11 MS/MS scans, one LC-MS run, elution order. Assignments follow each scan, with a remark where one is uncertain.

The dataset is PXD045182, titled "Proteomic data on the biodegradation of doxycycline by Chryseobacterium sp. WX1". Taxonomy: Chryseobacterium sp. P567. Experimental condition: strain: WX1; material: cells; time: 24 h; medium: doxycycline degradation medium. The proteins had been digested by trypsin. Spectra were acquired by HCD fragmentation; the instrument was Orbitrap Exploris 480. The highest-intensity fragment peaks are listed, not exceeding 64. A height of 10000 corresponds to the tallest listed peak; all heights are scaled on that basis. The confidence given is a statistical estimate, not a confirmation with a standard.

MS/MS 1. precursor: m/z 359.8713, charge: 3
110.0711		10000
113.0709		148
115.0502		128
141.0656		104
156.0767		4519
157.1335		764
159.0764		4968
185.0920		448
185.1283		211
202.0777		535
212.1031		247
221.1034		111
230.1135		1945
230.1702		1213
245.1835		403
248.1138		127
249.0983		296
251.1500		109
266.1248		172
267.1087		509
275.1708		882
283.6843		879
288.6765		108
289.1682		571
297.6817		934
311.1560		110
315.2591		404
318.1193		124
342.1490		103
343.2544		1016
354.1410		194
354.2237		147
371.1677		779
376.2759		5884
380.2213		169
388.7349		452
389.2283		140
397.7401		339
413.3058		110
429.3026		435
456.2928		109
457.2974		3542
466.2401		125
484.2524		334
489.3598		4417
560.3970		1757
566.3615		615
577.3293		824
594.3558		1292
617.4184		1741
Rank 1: [+229.1629]-INHLSQH
Estimated probability: 0.99
Modified residues: a TMT 6/10/11-plex tag on the N-terminus | Chemical formula: C44[13C]4H77N14[15N]O13 | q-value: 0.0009 | Source protein: Small ribosomal subunit protein uS15 (rpsO, A0A411DQR4) | Stretches of unproven order: none
Ions assigned:
110.0711	imm H
156.0767	y1
230.1702	cleaved tag
251.1500	internal HL
266.1248	y2-H2O
267.1087	y2-NH3
288.6765	b3-H2O 2+
289.1682	b3-NH3 2+
297.6817	b3 2+
311.1560	y5 2+
315.2591	a1
343.2544	b1
354.1410	y3-NH3
354.2237	b4 2+
371.1677	y3
388.7349	b5-H2O 2+
389.2283	b5-NH3 2+
397.7401	b5 2+
429.3026	a2
457.2974	b2
466.2401	y4-H2O
484.2524	y4
566.3615	a3
577.3293	b3-NH3
594.3558	b3

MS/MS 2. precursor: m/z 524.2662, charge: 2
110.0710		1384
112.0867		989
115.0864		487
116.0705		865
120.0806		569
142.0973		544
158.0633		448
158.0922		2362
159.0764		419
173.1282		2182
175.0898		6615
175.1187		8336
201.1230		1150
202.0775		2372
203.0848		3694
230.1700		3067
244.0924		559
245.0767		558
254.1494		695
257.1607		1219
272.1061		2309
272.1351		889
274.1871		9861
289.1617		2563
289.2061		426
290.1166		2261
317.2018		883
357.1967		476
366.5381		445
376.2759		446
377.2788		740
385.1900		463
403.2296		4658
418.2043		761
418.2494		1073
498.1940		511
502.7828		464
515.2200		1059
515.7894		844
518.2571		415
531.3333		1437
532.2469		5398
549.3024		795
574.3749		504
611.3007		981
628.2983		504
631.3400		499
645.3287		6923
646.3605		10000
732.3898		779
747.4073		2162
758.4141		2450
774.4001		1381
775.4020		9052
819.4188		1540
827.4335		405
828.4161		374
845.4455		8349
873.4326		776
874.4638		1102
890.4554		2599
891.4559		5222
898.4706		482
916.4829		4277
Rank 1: MASLINENR
Estimated probability: 0.99
Modified residues: none | Chemical formula: C42H74N14O15S | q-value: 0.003 | Stretches of unproven order: none
Ions assigned:
112.0867	imm R-NH3
158.0922	y1-NH3
159.0764	internal AS
173.1282	internal SL-CO
175.0898	a2
175.1187	y1
201.1230	internal SL
203.0848	b2
244.0924	internal NE
272.1061	b3-H2O
272.1351	y2-NH3
289.1617	y2
290.1166	b3
385.1900	b4-H2O
418.2043	y3
515.2200	y4-NH3
532.2469	y4
628.2983	y5-NH3
645.3287	y5
758.4141	y6
827.4335	y7-H2O
828.4161	y7-NH3
845.4455	y7
898.4706	y8-H2O
916.4829	y8

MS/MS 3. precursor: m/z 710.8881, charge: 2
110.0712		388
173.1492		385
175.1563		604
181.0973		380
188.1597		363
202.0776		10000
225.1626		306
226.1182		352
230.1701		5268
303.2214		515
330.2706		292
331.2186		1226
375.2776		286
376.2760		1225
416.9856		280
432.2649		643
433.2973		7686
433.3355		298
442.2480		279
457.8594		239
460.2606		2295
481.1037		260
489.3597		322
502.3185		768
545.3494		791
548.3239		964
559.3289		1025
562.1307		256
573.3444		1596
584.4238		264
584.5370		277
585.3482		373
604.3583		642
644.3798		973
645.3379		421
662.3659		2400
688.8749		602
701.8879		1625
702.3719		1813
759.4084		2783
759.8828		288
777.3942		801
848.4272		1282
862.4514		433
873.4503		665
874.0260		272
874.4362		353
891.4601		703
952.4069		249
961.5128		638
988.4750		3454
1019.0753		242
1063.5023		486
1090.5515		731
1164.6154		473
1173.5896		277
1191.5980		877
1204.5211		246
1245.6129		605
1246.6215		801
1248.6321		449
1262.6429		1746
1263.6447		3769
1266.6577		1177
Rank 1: [+229.1629]-TEIADNN[+0.9840]GK[+229.1629]
Estimated probability: 0.99
Modified residues: a TMT 6/10/11-plex tag on the N-terminus, deamidation on N7 and a TMT 6/10/11-plex tag on K9 | Chemical formula: C54[13C]8H103N13[15N]2O22 | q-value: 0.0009 | Source protein: TonB-dependent receptor (EU348_16310, A0A411DQQ5) | Stretches of unproven order: none
Ions assigned:
230.1701	cleaved tag
303.2214	a1
331.2186	b1
376.2760	y1
432.2649	a2
433.2973	y2
442.2480	b2-H2O
460.2606	b2
545.3494	a3
548.3239	y3
573.3444	b3
644.3798	b4
645.3379	y4-NH3
662.3659	y4
701.8879	prec-H2O 2+
702.3719	prec-NH3 2+
759.4084	b5
777.3942	y5
848.4272	y6
873.4503	b6
961.5128	y7
988.4750	b7
1090.5515	y8

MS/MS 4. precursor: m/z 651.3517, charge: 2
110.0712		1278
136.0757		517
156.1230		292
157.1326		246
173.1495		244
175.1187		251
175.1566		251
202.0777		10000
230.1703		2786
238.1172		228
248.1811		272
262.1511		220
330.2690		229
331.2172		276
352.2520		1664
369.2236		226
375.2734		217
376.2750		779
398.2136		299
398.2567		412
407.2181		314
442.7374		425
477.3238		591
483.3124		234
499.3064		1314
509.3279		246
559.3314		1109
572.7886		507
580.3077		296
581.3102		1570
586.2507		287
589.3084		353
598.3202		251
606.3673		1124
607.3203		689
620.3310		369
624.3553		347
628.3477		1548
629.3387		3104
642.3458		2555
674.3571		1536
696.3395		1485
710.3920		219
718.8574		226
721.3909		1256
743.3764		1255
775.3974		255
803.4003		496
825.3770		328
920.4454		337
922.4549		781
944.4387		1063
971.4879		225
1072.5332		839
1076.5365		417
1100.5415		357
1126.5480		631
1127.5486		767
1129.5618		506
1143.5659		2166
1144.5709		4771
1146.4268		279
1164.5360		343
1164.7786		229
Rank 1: [+229.1629]-TIDDETK[+229.1629] + a sodium ion in place of a proton (+21.982 Da) (site open)
Estimated probability: 0.90
Ions assigned:
230.1703	cleaved tag
331.2172	b1
376.2750	y1
477.3238	y2
581.3102	b3
606.3673	y3
642.3458	prec-H2O 2+
696.3395	b4
721.3909	y4
825.3770	b5
971.4879	y6

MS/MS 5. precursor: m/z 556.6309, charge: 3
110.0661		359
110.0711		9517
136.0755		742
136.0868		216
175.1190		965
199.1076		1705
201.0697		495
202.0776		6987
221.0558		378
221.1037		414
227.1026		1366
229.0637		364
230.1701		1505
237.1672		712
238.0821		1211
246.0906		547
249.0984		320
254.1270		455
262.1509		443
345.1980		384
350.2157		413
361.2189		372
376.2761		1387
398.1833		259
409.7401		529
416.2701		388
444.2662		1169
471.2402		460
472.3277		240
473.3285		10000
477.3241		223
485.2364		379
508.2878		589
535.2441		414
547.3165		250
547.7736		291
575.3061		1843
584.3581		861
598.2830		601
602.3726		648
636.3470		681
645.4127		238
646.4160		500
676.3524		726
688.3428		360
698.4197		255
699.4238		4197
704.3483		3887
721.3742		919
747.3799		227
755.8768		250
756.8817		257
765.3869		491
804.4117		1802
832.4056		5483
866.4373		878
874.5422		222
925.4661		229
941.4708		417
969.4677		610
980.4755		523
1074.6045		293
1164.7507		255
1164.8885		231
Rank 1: [+229.1629]-DVMEQHPEPK[+229.1629]
Estimated probability: 0.99
Modified residues: a TMT 6/10/11-plex tag on the N-terminus and a TMT 6/10/11-plex tag on K10 | Chemical formula: C67[13C]8H120N16[15N]2O22S | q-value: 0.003 | Stretches of unproven order: none
Ions assigned:
110.0711	imm H
199.1076	internal PE-CO
227.1026	internal PE
230.1701	cleaved tag
237.1672	y2 2+
345.1980	b1
350.2157	y4 2+
376.2761	y1
409.7401	y5-H2O 2+
416.2701	a2
444.2662	b2
473.3285	y2
485.2364	b6 2+
547.3165	a3
575.3061	b3
584.3581	y3-H2O
598.2830	b8 2+
602.3726	y3
676.3524	a4
699.4238	y4
704.3483	b4
804.4117	a5
832.4056	b5
941.4708	a6
969.4677	b6

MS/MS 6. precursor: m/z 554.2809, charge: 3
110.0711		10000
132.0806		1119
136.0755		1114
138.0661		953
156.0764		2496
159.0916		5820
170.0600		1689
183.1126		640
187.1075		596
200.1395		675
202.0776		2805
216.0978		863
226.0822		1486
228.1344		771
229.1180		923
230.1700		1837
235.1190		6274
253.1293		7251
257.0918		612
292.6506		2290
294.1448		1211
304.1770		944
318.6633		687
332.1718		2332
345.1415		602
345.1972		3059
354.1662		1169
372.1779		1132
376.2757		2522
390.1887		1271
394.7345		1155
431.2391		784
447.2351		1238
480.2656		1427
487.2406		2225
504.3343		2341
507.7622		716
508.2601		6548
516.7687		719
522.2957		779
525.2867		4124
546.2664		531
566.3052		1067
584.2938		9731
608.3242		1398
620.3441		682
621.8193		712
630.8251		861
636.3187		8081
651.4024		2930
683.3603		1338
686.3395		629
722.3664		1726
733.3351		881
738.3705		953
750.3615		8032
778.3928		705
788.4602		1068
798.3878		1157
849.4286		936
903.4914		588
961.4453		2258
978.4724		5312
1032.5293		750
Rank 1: [+229.1629]-DYQNLDVPPHPH
Estimated probability: 0.99
Modified residues: a TMT 6/10/11-plex tag on the N-terminus | Chemical formula: C72[13C]4H110N19[15N]O22 | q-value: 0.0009 | Stretches of unproven order: none
Ions assigned:
110.0711	imm H
136.0755	imm Y
138.0661	y1-H2O
156.0764	y1
200.1395	internal NL-CO
228.1344	internal NL
229.1180	internal LD
230.1700	cleaved tag
235.1190	y2-H2O
253.1293	y2
292.6506	y5 2+
332.1718	internal PPH
345.1972	b1
372.1779	y3-H2O
390.1887	y3
431.2391	internal VPPH
447.2351	y8-H2O 2+
480.2656	a2
487.2406	y4
508.2601	b2
584.2938	y5
608.3242	a3
636.3187	b3
683.3603	y6
722.3664	a4
733.3351	b4-NH3
750.3615	b4
798.3878	y7
961.4453	b6-NH3
978.4724	b6

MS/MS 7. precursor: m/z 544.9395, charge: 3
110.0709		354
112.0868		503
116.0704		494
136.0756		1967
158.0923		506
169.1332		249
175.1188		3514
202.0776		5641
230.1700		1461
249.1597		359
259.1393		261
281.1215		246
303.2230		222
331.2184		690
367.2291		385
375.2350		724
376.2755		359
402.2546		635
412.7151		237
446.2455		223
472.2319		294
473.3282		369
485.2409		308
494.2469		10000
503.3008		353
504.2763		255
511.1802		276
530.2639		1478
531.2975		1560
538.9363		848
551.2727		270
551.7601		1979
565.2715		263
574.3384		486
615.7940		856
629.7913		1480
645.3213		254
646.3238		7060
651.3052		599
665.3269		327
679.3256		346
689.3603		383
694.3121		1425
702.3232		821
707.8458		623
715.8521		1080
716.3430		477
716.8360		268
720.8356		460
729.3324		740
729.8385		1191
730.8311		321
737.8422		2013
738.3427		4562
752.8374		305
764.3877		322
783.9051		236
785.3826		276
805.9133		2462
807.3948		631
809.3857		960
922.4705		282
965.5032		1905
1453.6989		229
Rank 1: no peptide assigned

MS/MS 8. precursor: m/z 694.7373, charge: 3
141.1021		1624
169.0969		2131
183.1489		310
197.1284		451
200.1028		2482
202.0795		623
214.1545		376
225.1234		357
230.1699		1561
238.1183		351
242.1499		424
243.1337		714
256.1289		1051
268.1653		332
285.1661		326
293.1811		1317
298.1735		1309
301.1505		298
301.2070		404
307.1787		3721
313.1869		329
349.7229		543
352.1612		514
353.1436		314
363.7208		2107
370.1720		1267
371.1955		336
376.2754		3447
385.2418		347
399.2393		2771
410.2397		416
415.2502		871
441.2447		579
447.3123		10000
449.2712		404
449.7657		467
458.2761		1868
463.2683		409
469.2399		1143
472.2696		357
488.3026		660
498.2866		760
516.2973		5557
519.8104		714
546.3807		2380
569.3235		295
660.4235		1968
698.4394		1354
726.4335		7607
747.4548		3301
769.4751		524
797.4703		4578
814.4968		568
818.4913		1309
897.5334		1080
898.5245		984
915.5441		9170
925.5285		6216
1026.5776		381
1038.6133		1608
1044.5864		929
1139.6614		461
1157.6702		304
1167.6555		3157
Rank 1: [+229.1629]-ANTPITPLEPASNVAK[+229.1629] with an M+1 precursor
Estimated probability: 0.99
Modified residues: a TMT 6/10/11-plex tag on the N-terminus and a TMT 6/10/11-plex tag on K16 | Chemical formula: C87[13C]8H159N21[15N]2O28 | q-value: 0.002 | Source protein: Insulinase family protein (EU348_15440, A0A411DQ42) | Stretches of unproven order: P4-I5, T6-P7
Ions assigned:
141.1021	internal PA-CO
169.0969	internal PA
225.1234	internal LE-H2O
230.1699	cleaved tag
238.1183	internal PAS-H2O
243.1337	internal LE
256.1289	internal PAS
301.1505	internal SNV
301.2070	b1
370.1720	internal PASN
376.2754	y1
415.2502	b2
447.3123	y2
449.2712	y7-H2O 2+
449.7657	y7-NH3 2+
458.2761	y7 2+
469.2399	internal PASNV
488.3026	a3
498.2866	b3-H2O
516.2973	b3
546.3807	y3
660.4235	y4
698.4394	a5
726.4335	b5
747.4548	y5
818.4913	y6
897.5334	y7-H2O
898.5245	y7-NH3
915.5441	y7
1026.5776	y8-H2O
1044.5864	y8
1139.6614	y9-H2O
1157.6702	y9

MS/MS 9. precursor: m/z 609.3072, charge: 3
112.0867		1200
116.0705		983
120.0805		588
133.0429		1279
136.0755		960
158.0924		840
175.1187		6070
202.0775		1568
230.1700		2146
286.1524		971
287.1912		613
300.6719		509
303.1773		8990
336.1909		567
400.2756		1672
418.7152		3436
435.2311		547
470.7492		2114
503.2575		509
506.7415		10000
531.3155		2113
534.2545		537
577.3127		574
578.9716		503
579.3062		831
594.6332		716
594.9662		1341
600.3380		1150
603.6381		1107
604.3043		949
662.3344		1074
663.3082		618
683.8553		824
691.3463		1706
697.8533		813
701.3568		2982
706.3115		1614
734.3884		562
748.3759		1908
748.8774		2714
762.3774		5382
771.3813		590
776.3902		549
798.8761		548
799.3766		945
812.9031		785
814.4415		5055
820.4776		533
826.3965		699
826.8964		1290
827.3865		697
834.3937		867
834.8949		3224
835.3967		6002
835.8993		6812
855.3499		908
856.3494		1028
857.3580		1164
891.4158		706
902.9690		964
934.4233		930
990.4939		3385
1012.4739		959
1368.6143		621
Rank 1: [+229.1629]-GLMC[+57.0215]AIDLPTAEQR + a sodium ion in place of a proton (+21.982 Da) (site open)
Estimated probability: 0.90
Source protein: L-lysine-epsilon aminotransferase (EU348_22120, A0A411DTT3)
Ions assigned:
112.0867	imm R-NH3
133.0429	imm C(cam)
158.0924	y1-NH3
175.1187	y1
230.1700	cleaved tag
286.1524	y2-NH3
287.1912	b1
303.1773	y2
400.2756	b2
503.2575	y4
531.3155	b3
603.6381	prec-NH3 3+
604.3043	y5
691.3463	b4
701.3568	y6
734.3884	a5
762.3774	b5
814.4415	y7
934.4233	y8-NH3
1012.4739	b7

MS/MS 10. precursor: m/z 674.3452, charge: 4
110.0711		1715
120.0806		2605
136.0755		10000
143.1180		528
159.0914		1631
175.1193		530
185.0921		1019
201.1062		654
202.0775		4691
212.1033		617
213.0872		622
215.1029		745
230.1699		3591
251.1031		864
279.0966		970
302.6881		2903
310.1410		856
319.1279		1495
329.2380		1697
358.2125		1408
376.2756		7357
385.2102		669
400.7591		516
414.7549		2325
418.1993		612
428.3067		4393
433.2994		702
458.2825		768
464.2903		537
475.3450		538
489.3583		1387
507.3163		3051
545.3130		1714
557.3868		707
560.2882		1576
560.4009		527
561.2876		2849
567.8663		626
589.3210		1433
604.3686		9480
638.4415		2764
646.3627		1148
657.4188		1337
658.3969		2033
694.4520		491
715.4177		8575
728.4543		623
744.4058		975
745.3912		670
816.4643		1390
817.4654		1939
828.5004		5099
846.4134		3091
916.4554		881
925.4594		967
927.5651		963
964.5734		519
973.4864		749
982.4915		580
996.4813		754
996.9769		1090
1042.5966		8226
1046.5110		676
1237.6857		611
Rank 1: [+229.1629]-VVPIPDNWSHDSDWNVPMK[+229.1629]
Estimated probability: 0.90
Modified residues: a TMT 6/10/11-plex tag on the N-terminus and a TMT 6/10/11-plex tag on K19 | Chemical formula: C117[13C]8H186N28[15N]2O34S | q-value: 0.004 | Stretches of unproven order: P3-I4, P5-N7, W8-S9, H10-D11, S12-D13, W14-N15
Ions assigned:
110.0711	imm H
159.0914	imm W
230.1699	cleaved tag
302.6881	y3 2+
329.2380	b1
376.2756	y1
428.3067	b2
507.3163	y2
604.3686	y3
638.4415	b4
745.3912	b11 2+
846.4134	b13 2+
964.5734	b7
996.4813	b15 2+
996.9769	b15 2+ iso1
1237.6857	b9

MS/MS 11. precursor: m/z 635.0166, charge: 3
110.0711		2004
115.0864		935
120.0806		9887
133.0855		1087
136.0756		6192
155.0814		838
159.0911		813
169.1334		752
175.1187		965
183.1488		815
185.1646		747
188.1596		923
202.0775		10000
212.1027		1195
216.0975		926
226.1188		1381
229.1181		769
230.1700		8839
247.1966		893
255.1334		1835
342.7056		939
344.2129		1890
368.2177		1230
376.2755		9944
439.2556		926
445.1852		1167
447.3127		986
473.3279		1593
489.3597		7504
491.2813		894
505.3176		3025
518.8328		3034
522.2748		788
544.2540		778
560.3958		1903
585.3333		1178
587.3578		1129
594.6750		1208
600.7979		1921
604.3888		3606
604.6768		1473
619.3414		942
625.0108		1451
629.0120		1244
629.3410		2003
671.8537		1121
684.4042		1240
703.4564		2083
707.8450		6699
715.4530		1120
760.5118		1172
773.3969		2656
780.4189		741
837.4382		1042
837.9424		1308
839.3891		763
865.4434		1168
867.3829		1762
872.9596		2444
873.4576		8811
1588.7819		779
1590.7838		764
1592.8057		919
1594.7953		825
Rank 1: unidentified